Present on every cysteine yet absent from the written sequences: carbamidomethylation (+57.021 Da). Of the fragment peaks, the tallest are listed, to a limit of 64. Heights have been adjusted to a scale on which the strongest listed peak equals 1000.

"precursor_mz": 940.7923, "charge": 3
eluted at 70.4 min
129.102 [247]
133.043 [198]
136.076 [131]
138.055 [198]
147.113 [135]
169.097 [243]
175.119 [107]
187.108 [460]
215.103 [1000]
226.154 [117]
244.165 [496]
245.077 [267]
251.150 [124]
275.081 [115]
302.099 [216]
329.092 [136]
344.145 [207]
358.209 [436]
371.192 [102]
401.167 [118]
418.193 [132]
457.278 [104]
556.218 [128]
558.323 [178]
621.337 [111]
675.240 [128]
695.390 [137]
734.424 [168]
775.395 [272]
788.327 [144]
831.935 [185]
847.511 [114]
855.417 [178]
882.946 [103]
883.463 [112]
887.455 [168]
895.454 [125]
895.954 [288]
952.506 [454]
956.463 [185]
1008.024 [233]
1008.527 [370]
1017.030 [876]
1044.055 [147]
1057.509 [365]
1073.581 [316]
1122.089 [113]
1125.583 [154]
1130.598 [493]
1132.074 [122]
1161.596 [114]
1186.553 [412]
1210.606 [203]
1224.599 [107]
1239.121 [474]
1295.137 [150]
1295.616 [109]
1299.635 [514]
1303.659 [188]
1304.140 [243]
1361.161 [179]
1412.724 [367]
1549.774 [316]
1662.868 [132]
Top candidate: VDEGCNIELQLHLLETTCHTVNPK (prob. 0.99)
Mods: only the fixed ones; Theoretical neutral mass: 2819.3582 Da; Intensity explained: 78%; Cleavages seen: 22 of 23; Measured neutral mass: 2819.355 Da; Order taken from the database: L9-Q10
Annotation: 147.113 y1 | 244.165 y2 | 358.209 y3 | 457.278 y4 | 558.323 y5 | 695.390 y6 | 855.417 y7 | 956.463 y8 | 1057.509 y9 | 1186.553 y10 | 1299.635 y11 | 1412.724 y12 | 1549.774 y13 | 775.395 y13(2+) | 1662.868 y14 | 831.935 y14(2+) | 952.506 y16(2+) | 1017.030 y17(2+) | 1073.581 y18(2+) | 1130.598 y19(2+) | 1210.606 y20(2+) | 1239.121 y21(2+) | 1361.161 y23(2+) | 215.103 b2 | 344.145 b3 | 401.167 b4 | 675.240 b6 | 788.327 b7 | 129.102 y1-H2O | 226.154 y2-H2O | 887.455 y15-NH3(2+) | 1008.024 y17-H2O(2+) | 1122.089 y19-NH3(2+) | 1295.137 y22-NH3(2+) | 187.108 a2 | 245.077 internal DE | 251.150 internal LH | 275.081 internal CN | 302.099 internal DEG | 371.192 internal ELQ | 133.043 Imm-C(cam) | 1008.527 y17-H2O(2+) isotope

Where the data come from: The biological material was derived from Dicentrarchus labrax. Recorded for this sample: material: blood serum. Proteins were digested with trypsin. Analysis was carried out on Orbitrap Exploris 480.